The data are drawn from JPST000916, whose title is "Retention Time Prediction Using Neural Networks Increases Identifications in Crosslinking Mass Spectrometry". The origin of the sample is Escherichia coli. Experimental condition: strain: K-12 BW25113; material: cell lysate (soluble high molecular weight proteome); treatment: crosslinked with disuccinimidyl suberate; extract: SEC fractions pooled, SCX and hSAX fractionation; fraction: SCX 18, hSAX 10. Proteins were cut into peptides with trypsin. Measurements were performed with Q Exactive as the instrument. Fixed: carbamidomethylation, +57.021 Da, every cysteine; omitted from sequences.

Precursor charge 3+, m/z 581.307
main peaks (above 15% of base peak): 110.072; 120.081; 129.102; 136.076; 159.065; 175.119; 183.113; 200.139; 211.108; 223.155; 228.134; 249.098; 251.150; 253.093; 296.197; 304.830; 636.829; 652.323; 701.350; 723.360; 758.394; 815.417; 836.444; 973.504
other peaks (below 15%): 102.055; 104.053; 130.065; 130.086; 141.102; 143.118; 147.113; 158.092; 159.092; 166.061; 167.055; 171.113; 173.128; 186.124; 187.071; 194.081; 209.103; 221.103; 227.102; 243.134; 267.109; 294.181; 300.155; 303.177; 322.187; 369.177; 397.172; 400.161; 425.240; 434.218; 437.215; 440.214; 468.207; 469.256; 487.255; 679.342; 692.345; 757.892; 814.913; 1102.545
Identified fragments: immonium E (102.06), immonium M (104.05), immonium H (110.07), immonium F (120.08), GL-28 internal (143.12), y1-17 (158.09), GL internal (171.11), y1 (175.12), EG internal (187.07), a2 (200.14), b2-17 (211.11), HI-28 internal (223.16), b2 (228.13), LE internal (243.13), EH-18 internal (249.10), HI internal (251.15), EH internal (267.11), LEG internal (300.16), y2 (303.18), HIA internal (322.19), y3 (434.22), GLEH internal (437.22), y8^2+ (487.26), y11^2+ (636.83), y5 (652.32), y12-18^2+ (692.35), y12^2+ (701.35), y6 (723.36), y13^2+ (757.89), y14^2+ (814.91), y14^2+ isotope (815.42), y7 (836.44), y8 (973.50), y9 (1102.55)
Interpretation: LNLEGLEHIAAFMQR
How sure: 99%
Lower-ranked matches: none close
Theoretical neutral mass: 1740.8981 Da
Protein's organism: Escherichia coli
Observed mass: 1740.899 Da
Order taken from the database: G5-L6, A11-F12